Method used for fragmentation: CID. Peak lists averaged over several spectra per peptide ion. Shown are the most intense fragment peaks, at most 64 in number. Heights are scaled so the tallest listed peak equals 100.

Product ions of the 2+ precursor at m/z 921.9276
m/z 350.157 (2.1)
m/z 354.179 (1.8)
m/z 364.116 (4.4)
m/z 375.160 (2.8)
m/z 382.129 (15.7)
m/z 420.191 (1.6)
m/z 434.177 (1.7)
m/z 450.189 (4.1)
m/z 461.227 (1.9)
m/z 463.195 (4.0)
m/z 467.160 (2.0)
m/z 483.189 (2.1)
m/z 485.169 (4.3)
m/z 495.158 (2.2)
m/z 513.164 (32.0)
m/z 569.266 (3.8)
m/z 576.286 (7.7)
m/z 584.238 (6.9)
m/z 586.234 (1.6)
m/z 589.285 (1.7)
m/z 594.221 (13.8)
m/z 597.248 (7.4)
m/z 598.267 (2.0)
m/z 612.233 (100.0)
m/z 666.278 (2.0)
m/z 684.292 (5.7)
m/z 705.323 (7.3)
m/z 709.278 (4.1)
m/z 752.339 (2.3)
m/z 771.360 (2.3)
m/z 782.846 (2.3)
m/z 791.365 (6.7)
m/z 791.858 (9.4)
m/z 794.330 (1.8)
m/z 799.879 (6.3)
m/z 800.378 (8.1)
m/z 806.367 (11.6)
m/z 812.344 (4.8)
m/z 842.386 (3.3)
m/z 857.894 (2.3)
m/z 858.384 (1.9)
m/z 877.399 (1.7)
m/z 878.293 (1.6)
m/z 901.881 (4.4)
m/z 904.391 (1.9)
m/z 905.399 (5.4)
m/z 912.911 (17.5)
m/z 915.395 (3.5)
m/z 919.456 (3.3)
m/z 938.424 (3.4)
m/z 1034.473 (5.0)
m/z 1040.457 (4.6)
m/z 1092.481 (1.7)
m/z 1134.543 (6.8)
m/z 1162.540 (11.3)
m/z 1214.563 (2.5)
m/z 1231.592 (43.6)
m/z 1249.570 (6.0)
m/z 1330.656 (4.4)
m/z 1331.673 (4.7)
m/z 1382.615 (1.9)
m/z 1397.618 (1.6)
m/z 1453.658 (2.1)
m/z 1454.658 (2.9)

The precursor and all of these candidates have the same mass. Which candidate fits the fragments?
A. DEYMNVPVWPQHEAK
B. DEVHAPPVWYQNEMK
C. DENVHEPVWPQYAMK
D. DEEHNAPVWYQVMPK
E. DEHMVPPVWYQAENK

Option E. Series b and y, matched ions: 2 for A, 2 for B, 2 for C, 2 for D and 16 for E.

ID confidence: confident, 99%
Interpreted peaks:
  364.116 b3-H2O+
  382.129 b3+
  461.227 y4+
  485.169 a4+
  495.158 b4-H2O+
  513.164 b4+
  584.238 a5+
  589.285 y5+
  594.221 b5-H2O+
  612.233 b5+
  709.278 b6+
  752.339 y6+
  771.360 int(PPVWYQ)
  782.846 b13-H2O++
  791.365 y13-NH3++
  791.858 b13++
  799.879 y13++
  800.378 y13++ 13C
  877.399 a8+
  905.399 b8+
  912.911 p-H2O++
  938.424 y7+
  1134.543 y9+
  1214.563 y10-NH3+
  1231.592 y10+
  1330.656 y11+
  1331.673 y11+ 13C
  1382.615 b11+
  1453.658 b12+
  1454.658 b12+ 13C